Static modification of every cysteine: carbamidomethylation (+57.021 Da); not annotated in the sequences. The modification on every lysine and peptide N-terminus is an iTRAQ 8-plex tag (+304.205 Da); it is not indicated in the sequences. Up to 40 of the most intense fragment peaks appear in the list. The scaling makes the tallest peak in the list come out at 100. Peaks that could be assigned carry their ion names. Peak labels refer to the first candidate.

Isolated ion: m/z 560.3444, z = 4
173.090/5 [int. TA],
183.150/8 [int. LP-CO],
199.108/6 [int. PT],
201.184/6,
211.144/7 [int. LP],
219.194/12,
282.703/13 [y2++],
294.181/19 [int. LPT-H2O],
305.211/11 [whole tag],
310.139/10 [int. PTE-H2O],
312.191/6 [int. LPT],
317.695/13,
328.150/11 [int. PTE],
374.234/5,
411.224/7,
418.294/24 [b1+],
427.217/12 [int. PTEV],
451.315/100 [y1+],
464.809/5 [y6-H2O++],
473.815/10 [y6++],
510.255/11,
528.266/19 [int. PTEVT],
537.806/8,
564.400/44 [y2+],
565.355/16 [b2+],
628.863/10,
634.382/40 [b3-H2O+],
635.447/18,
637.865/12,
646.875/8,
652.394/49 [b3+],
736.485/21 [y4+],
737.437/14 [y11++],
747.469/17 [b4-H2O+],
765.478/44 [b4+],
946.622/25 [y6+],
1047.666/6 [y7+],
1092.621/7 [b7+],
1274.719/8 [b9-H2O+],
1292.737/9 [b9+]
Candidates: {"LFSLPTEVTPLTALK": "very high, 99%"}
Elemental formula: C91[13C]14H176N22[15N]2O28 | Monoisotopic mass: 2237.3496 Da | Error: -0.5 ppm | Matched intensity: 84% | Protein match: Uncharacterized protein (PTTT1_LOCUS39725, A0A8J9SCI8) | Location: 462-476 | Taxon: Phaeodactylum tricornutum | Neutral mass: 2237.348 Da | Residues whose order the peaks leave open: P5-E7, P10-L11, T12-A13

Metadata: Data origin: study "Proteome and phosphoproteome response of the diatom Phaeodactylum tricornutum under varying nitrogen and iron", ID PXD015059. Sample species: Phaeodactylum tricornutum. Experimental condition: material: cells. The peptides come from proteins digested with trypsin. Mass spectrometer used: LTQ Orbitrap Velos.